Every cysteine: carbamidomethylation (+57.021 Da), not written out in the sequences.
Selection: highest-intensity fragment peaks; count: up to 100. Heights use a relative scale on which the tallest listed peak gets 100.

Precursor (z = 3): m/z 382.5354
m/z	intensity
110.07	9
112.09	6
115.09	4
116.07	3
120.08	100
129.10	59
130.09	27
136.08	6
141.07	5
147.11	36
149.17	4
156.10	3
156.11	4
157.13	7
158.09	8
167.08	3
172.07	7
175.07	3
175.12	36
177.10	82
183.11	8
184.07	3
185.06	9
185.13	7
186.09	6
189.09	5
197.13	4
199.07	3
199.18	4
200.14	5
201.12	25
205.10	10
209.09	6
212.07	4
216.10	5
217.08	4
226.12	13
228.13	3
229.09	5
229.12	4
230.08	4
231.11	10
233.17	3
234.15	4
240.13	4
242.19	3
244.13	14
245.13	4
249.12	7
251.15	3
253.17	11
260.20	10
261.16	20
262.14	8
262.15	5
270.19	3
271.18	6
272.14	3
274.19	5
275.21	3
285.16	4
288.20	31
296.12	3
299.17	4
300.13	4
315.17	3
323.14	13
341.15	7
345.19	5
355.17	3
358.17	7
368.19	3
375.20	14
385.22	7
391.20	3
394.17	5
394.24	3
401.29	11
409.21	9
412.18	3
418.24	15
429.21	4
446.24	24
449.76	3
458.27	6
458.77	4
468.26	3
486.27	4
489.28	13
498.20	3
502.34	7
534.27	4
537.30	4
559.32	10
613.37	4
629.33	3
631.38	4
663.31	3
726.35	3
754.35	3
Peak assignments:
m/z 175.12: y1
m/z 288.20: y2
m/z 401.29: y3
m/z 502.34: y4
m/z 631.38: y5
m/z 394.24: y6++
m/z 458.77: y7++
m/z 230.08: b2
m/z 158.09: y1-NH3
m/z 270.19: y2-H2O
m/z 271.18: y2-NH3
m/z 613.37: y5-H2O
m/z 449.76: y7-H2O++
m/z 212.07: b2-H2O
m/z 498.20: b4-NH3
m/z 112.09: R-NH3 immonium
Peptide candidates: {"DNERETIIR": "probable, 90%"}
Mods: none
Chemical formula: C46H80N16O18
Calculated monoisotopic mass: 1144.5836 Da
Mass error: +0.6 ppm
Cleavages seen: 7 of 8
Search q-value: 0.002
Source protein: ATP--cob(I)alamin adenosyltransferase (HMPREF0397_1337, D5RDQ2)
Observed mass: 1144.584 Da
Residues the ladder does not order: D1-N2

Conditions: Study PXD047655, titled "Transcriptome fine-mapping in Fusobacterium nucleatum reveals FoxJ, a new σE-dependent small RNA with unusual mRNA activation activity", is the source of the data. The biological material was derived from Fusobacterium nucleatum subsp. nucleatum ATCC 23726. Recorded for this sample: strain: ATCC 23726; material: cells; genome: NZ_CP028109.1. The sample was digested using trypsin. How were the spectra acquired? On Orbitrap Fusion, using HCD.